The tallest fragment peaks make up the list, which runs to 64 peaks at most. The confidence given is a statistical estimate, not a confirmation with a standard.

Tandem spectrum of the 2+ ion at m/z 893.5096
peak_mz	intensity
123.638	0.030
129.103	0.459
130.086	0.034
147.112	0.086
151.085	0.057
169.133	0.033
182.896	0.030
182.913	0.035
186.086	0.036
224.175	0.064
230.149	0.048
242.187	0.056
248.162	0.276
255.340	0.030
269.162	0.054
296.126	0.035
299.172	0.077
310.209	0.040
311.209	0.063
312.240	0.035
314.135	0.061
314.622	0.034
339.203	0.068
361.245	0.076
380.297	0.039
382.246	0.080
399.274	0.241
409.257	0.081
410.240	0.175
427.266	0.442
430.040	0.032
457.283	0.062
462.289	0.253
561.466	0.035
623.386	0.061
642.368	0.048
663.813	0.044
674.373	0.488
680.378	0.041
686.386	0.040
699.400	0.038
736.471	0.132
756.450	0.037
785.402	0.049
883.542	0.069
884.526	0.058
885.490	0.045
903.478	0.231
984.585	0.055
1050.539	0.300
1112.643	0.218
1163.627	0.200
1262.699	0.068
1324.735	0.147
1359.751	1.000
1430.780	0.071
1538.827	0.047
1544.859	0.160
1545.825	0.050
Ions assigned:
y(1) +K: 147.11
y(2) +T: 248.16
y(3) +L: 361.25
y(4) +T: 462.29
y(6) +PD: 674.37
y(8) +TQ: 903.48
y(9) +F: 1050.54
y(10) +L: 1163.63
y(11) +V: 1262.70
y(12) +P: 1359.75
y(12)^2: 680.38
y(13) +A: 1430.78
b(2) +KL: 242.19
b(4) +NA: 427.27
b(6) +PV: 623.39
b(7) +L: 736.47
b(8) +F: 883.54
b(9) +T: 984.59
b(10) +Q: 1112.64
b(12) +PD: 1324.74
y(1)-H2O: 129.10
y(1)-NH3: 130.09
y(2)-H2O: 230.15
y(7)-NH3: 785.40
b(2)-H2O: 224.18
b(3)-NH3: 339.20
b(4)-H2O: 409.26
b(4)-NH3: 410.24
a(4): 399.27
int. NA: 186.09
int. PDT-H2O: 296.13
int. LNA: 299.17
int. PDT: 314.14
int. PVLF: 457.28
int. PVLFTQ: 686.39
Best hit: KLNAPVLFTQPDTLTK
Confidence: 0.99
Elemental formula: C82H136N20O24
Precursor mass error: +0.6 ppm
Backbone bonds with an ion: 13 of 15
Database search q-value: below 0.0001
Protein match: Amidase enhancer (lytB, Q02113)
Residues: 108-123
Organism: Bacillus subtilis
Order not fixed by the main ion series: K1-L2, P11-D12

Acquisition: The study covers Escherichia coli and Bacillus subtilis subsp. subtilis 6051-HGW. Experimental condition: strain: ATCC 6051; material: cells; medium: Bacillus minimal medium with glucose; treatment: glucose-2-13C labeling; dose: 0% 13C2 glucose (natural abundance). The digesting enzyme was trypsin. The mass spectrometer used was Q Exactive Plus, with HCD as the fragmentation method.